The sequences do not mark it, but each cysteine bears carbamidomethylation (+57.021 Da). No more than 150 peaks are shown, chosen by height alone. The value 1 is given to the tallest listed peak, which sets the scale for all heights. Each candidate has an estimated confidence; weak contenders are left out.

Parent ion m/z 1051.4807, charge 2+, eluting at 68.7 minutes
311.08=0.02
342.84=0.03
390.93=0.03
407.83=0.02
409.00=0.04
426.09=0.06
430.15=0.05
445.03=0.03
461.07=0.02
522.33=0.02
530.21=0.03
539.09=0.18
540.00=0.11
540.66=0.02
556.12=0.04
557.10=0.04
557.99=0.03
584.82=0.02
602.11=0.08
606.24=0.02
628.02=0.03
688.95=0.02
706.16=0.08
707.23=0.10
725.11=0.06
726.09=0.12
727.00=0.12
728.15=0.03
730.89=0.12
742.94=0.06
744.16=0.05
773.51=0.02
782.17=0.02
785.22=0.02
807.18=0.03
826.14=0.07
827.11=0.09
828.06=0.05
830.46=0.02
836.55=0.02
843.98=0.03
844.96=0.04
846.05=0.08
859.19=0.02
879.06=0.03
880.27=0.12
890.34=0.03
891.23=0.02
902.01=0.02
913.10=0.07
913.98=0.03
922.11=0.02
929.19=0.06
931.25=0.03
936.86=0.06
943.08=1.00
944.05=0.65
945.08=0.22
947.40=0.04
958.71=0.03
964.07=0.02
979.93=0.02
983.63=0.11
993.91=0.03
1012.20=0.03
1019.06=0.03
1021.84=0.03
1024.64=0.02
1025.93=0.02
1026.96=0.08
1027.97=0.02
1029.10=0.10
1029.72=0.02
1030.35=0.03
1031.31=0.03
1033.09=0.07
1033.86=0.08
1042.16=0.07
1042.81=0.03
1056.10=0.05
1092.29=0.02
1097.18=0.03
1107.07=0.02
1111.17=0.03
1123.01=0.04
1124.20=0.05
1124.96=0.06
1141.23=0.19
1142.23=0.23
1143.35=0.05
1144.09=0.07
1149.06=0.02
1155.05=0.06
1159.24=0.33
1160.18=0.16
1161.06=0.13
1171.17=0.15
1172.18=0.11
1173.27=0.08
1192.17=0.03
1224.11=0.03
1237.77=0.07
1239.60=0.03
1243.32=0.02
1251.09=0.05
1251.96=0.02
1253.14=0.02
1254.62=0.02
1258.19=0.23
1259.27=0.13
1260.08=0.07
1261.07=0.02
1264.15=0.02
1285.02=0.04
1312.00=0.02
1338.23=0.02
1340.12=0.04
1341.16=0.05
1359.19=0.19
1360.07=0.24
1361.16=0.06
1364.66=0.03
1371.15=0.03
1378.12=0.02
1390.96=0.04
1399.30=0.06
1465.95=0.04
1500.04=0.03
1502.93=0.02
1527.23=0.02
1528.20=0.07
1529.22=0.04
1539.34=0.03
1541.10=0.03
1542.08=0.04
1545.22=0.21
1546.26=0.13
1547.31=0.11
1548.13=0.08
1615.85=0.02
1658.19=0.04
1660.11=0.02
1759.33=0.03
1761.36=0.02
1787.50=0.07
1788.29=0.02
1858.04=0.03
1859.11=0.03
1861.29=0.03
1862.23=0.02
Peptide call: DNLTLWTSDLPDEGDDAPK [99%]
PTMs: none
Explained intensity: 51%
Matched peaks: [(943.08, "y9"), (944.05, "y9 iso1"), (1159.24, "b10"), (1142.23, "b10-NH3"), (1258.19, "y12"), (1545.22, "y14"), (1141.23, "b10-H2O"), (1359.19, "y13"), (539.09, "b5-H2O"), (1160.18, "b10 iso1"), (1171.17, "y11"), (1259.27, "y12 iso1"), (1546.26, "y14 iso1"), (730.89, "y7"), (726.09, "b6-NH3"), (880.27, "y16++"), (1172.18, "y11 iso1"), (1029.10, "b9-NH3"), (827.11, "b7-NH3"), (846.05, "y8"), (602.11, "y6"), (826.14, "b7-H2O"), (1787.50, "b16"), (913.10, "b8-H2O"), (742.94, "b6"), (725.11, "b6-H2O"), (1143.35, "b10-NH3 iso1"), (1056.10, "y10"), (557.10, "b5"), (1539.34, "b14-H2O"), (843.98, "b7"), (931.25, "b8"), (342.84, "b3")]

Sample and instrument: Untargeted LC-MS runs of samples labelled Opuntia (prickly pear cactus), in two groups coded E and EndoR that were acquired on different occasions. Proteolytic enzyme: trypsin. Which fragmentation method? CID. Fragment masses are of low resolution, good to about 0.5 m/z.